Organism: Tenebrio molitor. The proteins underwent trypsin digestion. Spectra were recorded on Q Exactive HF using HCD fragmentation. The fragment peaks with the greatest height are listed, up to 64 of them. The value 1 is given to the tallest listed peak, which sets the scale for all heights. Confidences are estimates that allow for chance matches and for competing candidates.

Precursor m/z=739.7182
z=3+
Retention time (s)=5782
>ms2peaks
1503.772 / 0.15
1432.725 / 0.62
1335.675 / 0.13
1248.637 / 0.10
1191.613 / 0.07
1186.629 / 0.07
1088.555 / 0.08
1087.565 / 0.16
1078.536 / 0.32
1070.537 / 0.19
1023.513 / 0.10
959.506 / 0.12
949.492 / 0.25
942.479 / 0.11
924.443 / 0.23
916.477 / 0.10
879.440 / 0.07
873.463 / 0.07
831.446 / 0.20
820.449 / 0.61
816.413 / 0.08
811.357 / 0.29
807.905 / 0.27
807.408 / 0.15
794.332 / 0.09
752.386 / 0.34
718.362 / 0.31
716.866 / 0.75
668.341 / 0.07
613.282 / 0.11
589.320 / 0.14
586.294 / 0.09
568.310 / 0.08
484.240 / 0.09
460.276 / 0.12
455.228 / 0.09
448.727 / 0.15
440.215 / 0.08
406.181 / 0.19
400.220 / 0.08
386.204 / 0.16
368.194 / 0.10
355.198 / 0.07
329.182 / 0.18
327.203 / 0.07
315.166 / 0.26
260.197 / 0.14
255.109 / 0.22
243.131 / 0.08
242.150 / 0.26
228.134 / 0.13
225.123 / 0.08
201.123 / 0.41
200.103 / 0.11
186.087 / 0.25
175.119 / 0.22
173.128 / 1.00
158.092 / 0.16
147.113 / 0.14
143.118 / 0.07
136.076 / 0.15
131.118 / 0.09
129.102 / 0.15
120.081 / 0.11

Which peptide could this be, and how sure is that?
1. SLNASIQAPSGLEEPC(cam)FLKR, 0.99

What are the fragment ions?
120.081 imm. F, 158.092 y1-NH3, 173.128 a2, 175.119 y1, 186.087 NA internal, 200.103 QA internal, 201.123 b2, 228.134 LN internal, 242.150 IQ internal, 315.166 b3, 329.182 SIQ internal, 355.198 PSGL internal, 368.194 b4-H2O, 386.204 b4, 400.220 ASIQ internal, 455.228 b5-H2O, 484.240 PSGLE internal, 568.310 b6-H2O, 613.282 PSGLEE internal, 668.341 y11++, 716.866 y12++, 752.386 y13++, 807.408 y14-H2O++, 807.905 y14-NH3++, 816.413 y14++, 820.449 y6, 916.477 y16++, 949.492 y7, 1078.536 y8, 1191.613 y9, 1248.637 y10, 1335.675 y11, 1432.725 y12, 1503.772 y13